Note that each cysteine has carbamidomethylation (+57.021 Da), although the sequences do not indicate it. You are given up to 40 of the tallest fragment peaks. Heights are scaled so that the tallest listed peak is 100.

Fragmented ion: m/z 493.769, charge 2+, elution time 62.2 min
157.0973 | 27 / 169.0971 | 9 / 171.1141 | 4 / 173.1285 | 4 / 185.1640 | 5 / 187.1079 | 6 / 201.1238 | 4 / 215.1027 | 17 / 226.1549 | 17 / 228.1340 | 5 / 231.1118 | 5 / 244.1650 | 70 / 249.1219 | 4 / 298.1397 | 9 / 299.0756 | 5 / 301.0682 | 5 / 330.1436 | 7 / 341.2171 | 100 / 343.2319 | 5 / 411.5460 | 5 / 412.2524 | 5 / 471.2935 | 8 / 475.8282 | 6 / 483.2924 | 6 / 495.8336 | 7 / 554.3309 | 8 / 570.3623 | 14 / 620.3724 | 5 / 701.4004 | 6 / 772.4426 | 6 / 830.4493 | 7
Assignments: y2 = 244.17; y3 = 341.22; y4 = 412.25; y5 = 483.29; y6 = 554.33; y7 = 701.40; y8 = 830.45; b2 = 157.10; y2-H2O = 226.15; internal AP = 169.10
First choice: GVEFAAAPPK (prob. 99%)
Share of listed intensity explained: 66%
Backbone bonds with an ion: 7 of 9
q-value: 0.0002
Observed mass: 985.523 Da

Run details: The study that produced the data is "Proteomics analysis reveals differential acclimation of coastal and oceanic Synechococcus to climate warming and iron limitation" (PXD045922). Sample conditions: organism: Synechococcus sp; material: cells; medium: Aquil synthetic seawater. The protease here was trypsin. The peptides were measured on Q Exactive.